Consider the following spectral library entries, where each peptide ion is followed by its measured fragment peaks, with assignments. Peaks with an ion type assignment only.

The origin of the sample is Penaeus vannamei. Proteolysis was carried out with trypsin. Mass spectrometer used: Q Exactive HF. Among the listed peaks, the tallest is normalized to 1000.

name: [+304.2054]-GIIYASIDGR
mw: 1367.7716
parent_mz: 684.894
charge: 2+
112.087 ... 98 "imm(R-NH3)"; 136.076 ... 233 "imm(Y)"; 158.093 ... 106 "y1-NH3"; 175.119 ... 568 "y1"; 232.140 ... 1000 "y2";
362.229 ... 372 "b1"; 447.321 ... 94 "a2"; 475.314 ... 343 "b2"; 588.400 ... 190 "b3"; 618.326 ... 77 "y6";
751.467 ... 79 "b4"; 781.377 ... 142 "y7"; 822.502 ... 75 "b5"; 894.465 ... 244 "y8"; 1007.561 ... 80 "y9";
1137.647 ... 64 "b8"
//
Posterior probability: 0.99

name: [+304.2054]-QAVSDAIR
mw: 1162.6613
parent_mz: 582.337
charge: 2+
158.092 ... 135 "y1-NH3"; 175.119 ... 890 "y1"; 359.239 ... 1000 "y3"; 433.268 ... 559 "b1"; 476.310 ... 103 "a2";
504.305 ... 192 "b2"; 561.299 ... 175 "y5"; 573.344 ... 103 "p-H2O++"; 573.827 ... 212 "p-NH3++"; 603.372 ... 171 "b3";
660.374 ... 233 "y6"; 731.404 ... 602 "y7"; 805.432 ... 386 "b5"; 876.477 ... 247 "b6"
//
Posterior probability: 0.99

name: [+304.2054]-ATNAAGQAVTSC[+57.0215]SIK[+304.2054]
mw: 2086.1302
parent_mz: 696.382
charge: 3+
101.071 ... 117 "imm(Q)"; 133.043 ... 162 "imm(C(cam))"; 257.123 ... 211 "int. NAA"; 305.209 ... 222 "cleaved tag"; 376.246 ... 251 "b1";
451.314 ... 1000 "y1"; 564.401 ... 226 "y2"; 591.339 ... 270 "b3"; 651.431 ... 372 "y3"; 662.375 ... 524 "b4";
733.411 ... 529 "b5"; 790.437 ... 212 "b6"; 811.461 ... 202 "y4"; 898.492 ... 281 "y5"; 918.492 ... 364 "b7";
989.532 ... 437 "b8"; 999.541 ... 351 "y6"; 1088.595 ... 211 "b9"; 1098.609 ... 98 "y7"
//
Posterior probability: 0.99

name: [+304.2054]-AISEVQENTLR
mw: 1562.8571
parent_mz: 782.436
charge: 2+
112.087 ... 83 "imm(R-NH3)"; 175.120 ... 571 "y1"; 348.254 ... 99 "a1"; 376.248 ... 1000 "b1"; 489.334 ... 273 "b2";
503.294 ... 194 "y4"; 705.410 ... 109 "b4"; 760.399 ... 124 "y6"; 773.932 ... 121 "p-NH3++"; 804.485 ... 92 "b5";
859.470 ... 159 "y7"; 988.507 ... 118 "y8"; 1075.540 ... 452 "y9"; 1188.625 ... 415 "y10"
//
Posterior probability: 0.99

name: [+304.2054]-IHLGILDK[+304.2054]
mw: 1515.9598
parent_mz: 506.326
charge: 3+
110.071 ... 1000 "imm(H)"; 278.179 ... 806 "b2++"; 334.720 ... 153 "b3++"; 363.232 ... 831 "b4++"; 390.298 ... 92 "a1";
418.293 ... 870 "b1"; 419.773 ... 148 "b5++"; 451.313 ... 850 "y1"; 527.354 ... 93 "a2"; 555.352 ... 300 "b2";
566.340 ... 313 "y2"; 679.427 ... 291 "y3"; 725.457 ... 89 "b4"; 849.532 ... 163 "y5"
//
Posterior probability: 0.99